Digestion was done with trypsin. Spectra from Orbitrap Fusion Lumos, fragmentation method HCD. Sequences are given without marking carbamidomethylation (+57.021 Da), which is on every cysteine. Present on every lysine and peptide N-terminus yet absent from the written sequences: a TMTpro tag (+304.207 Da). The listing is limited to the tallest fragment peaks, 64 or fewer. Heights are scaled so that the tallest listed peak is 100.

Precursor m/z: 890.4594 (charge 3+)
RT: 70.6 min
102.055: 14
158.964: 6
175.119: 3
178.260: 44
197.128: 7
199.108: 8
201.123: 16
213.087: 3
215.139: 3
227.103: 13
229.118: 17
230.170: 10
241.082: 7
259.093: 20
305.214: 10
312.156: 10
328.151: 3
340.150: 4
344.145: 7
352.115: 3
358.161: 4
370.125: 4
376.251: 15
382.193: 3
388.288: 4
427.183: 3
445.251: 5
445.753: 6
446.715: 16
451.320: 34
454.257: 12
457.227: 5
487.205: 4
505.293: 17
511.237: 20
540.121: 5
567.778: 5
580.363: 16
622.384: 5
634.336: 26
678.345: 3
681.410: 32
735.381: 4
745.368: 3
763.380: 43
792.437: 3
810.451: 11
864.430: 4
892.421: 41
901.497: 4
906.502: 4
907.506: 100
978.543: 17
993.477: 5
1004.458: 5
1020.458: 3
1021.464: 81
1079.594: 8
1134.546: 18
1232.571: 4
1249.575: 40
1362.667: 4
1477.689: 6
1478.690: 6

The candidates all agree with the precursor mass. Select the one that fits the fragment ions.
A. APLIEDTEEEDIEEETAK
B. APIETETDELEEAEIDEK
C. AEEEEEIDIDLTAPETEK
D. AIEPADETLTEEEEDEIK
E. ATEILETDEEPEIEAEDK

Answer C: AEEEEEIDIDLTAPETEK.

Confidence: near certain, 99%
Peak assignments: 102.06 E immonium, 197.13 LT-H2O internal, 199.11 PE-CO internal, 201.12 ID-CO internal, 215.14 LT internal, 227.10 PE internal, 229.12 ID internal, 241.08 EE-H2O internal, 259.09 EE internal, 305.21 tag ion, 328.15 PET internal, 340.15 EID-H2O internal, 344.15 DID internal, 358.16 EID internal, 376.25 b1, 445.25 y5-H2O++, 451.32 y1, 454.26 y5++, 457.23 IDID internal, 487.21 EEID internal, 505.29 b2, 580.36 y2, 634.34 b3, 681.41 y3, 735.38 a4, 745.37 b4-H2O, 763.38 b4, 792.44 y4-H2O, 810.45 y4, 864.43 a5, 892.42 b5, 907.51 y5, 978.54 y6, 993.48 a6, 1021.46 b6, 1079.59 y7, 1134.55 b7, 1249.58 b8, 1362.67 b9, 1477.69 b10, 1478.69 b10 isotope